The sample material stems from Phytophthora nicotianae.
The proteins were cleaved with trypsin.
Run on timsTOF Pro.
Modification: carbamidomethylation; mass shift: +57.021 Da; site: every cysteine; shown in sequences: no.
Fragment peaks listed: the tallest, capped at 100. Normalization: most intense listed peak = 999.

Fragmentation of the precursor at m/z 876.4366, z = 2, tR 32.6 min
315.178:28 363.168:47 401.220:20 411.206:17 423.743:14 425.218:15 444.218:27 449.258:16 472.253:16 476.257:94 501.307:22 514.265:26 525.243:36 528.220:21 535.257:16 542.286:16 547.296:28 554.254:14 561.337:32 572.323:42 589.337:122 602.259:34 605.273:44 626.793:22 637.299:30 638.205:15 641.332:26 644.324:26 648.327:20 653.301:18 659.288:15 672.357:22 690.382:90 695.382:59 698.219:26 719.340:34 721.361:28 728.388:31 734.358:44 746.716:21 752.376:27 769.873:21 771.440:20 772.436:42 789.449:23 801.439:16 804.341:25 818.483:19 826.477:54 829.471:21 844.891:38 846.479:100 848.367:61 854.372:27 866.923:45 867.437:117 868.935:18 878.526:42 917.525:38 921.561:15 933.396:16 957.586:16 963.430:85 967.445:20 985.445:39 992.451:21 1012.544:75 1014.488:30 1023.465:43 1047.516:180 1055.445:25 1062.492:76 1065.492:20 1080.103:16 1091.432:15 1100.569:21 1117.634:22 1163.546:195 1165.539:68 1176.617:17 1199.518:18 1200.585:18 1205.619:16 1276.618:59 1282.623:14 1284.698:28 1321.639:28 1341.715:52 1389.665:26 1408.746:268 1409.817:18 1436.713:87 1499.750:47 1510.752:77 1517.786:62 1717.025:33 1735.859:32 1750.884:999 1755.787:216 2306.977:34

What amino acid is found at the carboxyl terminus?
Arginine [R].

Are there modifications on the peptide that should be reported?
Modifications to report: none.

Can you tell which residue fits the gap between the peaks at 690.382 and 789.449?
A difference of 99.067 is observed; it matches valine (V), residue mass 99.068.

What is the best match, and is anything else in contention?
AYQLLTVDNFDAEPR (confidence 0.99)

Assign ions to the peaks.
363.168: b3
401.220: y3
472.253: y4
476.257: b4
572.323: b5-17
589.337: b5
690.382: b6
734.358: y6
771.440: b7-18
772.436: b7-17
789.449: b7
867.437: prec-18(2+)
963.430: y8
1062.492: y9
1163.546: y10
1276.618: y11
1499.750: y13-18
1517.786: y13

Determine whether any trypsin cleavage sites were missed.
Zero.

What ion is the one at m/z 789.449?
m/z 789.449 is labelled b7, which refers to the first 7 residues (AYQLLTV), charge 1+.